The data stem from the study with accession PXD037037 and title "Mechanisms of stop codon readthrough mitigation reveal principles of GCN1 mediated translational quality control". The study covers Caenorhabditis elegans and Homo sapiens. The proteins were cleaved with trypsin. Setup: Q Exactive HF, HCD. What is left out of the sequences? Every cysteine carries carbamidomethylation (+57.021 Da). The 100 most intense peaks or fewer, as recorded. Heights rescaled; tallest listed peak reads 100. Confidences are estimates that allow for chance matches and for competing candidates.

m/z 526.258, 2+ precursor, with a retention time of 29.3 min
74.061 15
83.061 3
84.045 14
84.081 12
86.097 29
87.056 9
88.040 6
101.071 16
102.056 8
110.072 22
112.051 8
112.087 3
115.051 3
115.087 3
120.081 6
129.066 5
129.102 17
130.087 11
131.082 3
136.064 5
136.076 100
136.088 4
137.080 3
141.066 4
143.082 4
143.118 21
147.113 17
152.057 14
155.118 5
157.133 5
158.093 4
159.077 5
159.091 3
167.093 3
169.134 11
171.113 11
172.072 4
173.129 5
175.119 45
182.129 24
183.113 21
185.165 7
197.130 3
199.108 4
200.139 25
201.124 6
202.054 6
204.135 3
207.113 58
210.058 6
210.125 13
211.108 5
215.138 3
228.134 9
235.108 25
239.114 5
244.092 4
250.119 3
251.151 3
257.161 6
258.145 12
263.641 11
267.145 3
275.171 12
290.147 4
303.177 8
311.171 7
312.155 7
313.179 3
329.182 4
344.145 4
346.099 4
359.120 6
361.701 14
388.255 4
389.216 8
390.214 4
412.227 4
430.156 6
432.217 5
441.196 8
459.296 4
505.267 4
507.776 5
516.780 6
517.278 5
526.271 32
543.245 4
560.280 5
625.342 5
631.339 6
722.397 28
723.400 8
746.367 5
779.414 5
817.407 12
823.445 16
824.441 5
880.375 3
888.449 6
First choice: YAADGDAIQK
ID confidence: confident, 99%
Mods: none
Formula: C45H70N12O17
Intensity explained: 38%
Bonds covered: 8 of 9
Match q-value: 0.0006
Protein match: Carbohydrate kinase PfkB domain-containing protein (CELE_T24C12.3, Q22721)
Taxon: Caenorhabditis elegans
Observed mass: 1050.501 Da
Order not shown by the fragments: G5-D6
Fragment annotation:
136.076 → immonium Y
207.113 → a2
86.097 → immonium L/I
235.108 → b2
147.113 → y1
129.102 → y1-H2O
101.071 → immonium Q
84.045 → immonium Q-NH3
84.081 → immonium K-NH3
817.407 → y8
258.145 → y2-NH3
275.171 → y2
130.087 → y1-NH3
359.120 → internal ADGD
257.161 → y2-H2O
631.339 → y6
888.449 → y9
88.040 → immonium D
746.367 → y7
244.092 → internal ADG
388.255 → y3
459.296 → y4
137.080 → immonium Y iso1
Further peaks fit a co-eluting peptide: QVTPVHVDR, 2+, precursor 525.79. Ions: y1 175.119, b2 228.134, y2 290.147, b3 329.182, y3 389.216, y4 526.271, y5 625.342, y6 722.397, y7 823.445